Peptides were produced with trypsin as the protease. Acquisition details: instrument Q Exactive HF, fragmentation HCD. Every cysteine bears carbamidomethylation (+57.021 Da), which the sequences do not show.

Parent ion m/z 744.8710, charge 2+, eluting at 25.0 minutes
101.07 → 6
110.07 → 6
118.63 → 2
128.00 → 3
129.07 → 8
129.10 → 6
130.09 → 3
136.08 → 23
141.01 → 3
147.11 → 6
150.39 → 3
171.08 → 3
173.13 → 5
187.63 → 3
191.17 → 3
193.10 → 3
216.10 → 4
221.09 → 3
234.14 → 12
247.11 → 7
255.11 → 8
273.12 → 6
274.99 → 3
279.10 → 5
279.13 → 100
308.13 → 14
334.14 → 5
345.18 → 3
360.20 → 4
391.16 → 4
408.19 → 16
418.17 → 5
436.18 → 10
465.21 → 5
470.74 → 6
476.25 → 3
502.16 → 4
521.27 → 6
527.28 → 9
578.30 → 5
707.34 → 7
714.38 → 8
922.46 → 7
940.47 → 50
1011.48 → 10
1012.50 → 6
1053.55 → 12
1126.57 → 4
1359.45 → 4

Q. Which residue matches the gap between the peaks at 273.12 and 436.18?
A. Peak-to-peak difference 163.06; matches tyrosine (Y), residue mass 163.06.

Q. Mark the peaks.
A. 147.11: y1 +K, 234.14: y2 +S, 714.38: y6, 940.47: y8 +PE, 470.74: y8^2, 1053.55: y9 +L, 527.28: y9^2, 129.07: b2 +GA, 216.10: b3 +S, 273.12: b4 +G, 436.18: b5 +Y, 129.10: y1-H2O, 130.09: y1-NH3, 345.18: y3-H2O, 922.46: y8-H2O, 255.11: b4-H2O, 418.17: b5-H2O, 101.07: a2, 408.19: a5, 193.10: internal GY-CO, 221.09: internal GY, 308.13: internal SGY, 465.21: internal PEHT, 578.30: internal PEHTL, 707.34: internal PEHTLE, 110.07: imm H, 136.08: imm Y

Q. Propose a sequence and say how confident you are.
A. {"GASGYLPEHTLESK": 0.99}